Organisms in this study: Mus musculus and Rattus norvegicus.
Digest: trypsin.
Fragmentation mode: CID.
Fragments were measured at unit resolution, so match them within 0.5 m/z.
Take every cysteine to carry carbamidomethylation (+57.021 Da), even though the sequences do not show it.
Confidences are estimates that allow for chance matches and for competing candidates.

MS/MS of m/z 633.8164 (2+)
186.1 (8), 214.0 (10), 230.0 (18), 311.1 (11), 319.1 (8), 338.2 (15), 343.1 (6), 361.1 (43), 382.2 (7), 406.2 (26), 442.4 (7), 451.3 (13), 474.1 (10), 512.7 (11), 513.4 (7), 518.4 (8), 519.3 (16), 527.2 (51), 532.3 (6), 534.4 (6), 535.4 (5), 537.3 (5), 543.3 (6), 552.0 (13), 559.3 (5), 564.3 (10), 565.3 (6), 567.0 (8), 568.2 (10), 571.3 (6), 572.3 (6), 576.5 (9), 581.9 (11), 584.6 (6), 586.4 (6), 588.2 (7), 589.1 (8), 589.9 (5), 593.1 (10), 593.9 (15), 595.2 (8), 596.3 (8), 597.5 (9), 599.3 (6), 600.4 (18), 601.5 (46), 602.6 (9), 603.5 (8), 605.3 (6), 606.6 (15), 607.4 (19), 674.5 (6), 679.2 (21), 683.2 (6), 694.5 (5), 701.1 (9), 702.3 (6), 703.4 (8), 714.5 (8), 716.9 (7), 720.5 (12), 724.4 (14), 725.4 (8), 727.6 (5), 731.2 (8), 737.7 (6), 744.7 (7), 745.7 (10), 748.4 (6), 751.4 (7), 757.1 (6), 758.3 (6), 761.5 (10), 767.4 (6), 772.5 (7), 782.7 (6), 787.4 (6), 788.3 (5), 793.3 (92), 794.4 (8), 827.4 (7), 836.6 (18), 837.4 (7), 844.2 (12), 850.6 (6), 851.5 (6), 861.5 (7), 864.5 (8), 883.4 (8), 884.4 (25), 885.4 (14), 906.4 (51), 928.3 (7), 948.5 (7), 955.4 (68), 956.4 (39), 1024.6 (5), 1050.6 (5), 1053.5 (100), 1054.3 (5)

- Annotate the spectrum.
  319.1	y3+ +SGR
406.2	y4+ +S
519.3	y5+ +L
679.2	y6+ +C
793.3	y7+ +N
906.4	y8+ +I
1053.5	y9+ +F
527.2	y9++
361.1	b3+ +NVF
748.4	b6+ +INC
861.5	b7+ +L
948.5	b8+ +S
343.1	b3-H2O+
571.3	b5-NH3+
731.2	b6-NH3+
186.1	a2+
794.4	y7+ iso1

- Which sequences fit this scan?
    NVFINCLSSGR 0.99